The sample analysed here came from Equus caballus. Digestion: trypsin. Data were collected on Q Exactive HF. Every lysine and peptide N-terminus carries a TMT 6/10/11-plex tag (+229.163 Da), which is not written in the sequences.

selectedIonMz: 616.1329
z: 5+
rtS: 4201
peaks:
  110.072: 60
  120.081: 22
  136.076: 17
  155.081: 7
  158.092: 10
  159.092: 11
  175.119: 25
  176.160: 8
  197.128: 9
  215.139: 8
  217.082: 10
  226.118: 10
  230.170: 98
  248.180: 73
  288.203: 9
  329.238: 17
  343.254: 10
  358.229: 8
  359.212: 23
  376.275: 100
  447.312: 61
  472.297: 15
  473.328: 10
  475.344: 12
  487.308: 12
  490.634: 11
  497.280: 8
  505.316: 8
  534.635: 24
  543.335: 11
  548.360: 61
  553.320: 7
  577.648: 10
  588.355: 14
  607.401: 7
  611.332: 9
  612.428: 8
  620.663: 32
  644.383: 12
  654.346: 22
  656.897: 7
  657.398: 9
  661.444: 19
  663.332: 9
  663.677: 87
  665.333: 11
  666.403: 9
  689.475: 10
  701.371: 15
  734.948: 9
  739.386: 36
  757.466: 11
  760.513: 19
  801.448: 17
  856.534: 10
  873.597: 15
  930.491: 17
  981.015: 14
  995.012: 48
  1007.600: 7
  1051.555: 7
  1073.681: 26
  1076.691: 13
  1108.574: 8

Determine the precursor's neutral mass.
It comes to 3075.628 Da, via (m/z − 1.00728) × 5.

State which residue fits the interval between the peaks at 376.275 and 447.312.
The peaks are 71.037 apart, matching alanine (A) with residue mass 71.037.

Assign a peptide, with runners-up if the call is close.
IKEATERAEDEEEINAELTAK
Match confidence: almost certain, 98%

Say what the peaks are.
y1+ +K 376.275
y2+ +A 447.312
y3+ +T 548.360
y4+ +L 661.444
b1+ +I 343.254
b10++ 801.448
b10+++ 534.635
b11+++ +E 577.648
b12++ +E 930.491
b12+++ 620.663
b13++ +E 995.012
b13+++ 663.677
b14++ +I 1051.555
b14+++ 701.371
b15++ +N 1108.574
b15+++ 739.386
int LT-H2O 197.128
int LT 215.139
int KE 487.308
tag ion 230.170
Apparently also in the isolation window: EIATLVK/2 at m/z 616.40, with b2+ 472.297, y2+ 475.344, b3+ 543.335, b4+ 644.383, y4+ 689.475, b5+ 757.466, y5+ 760.513, b6+ 856.534, y6+ 873.597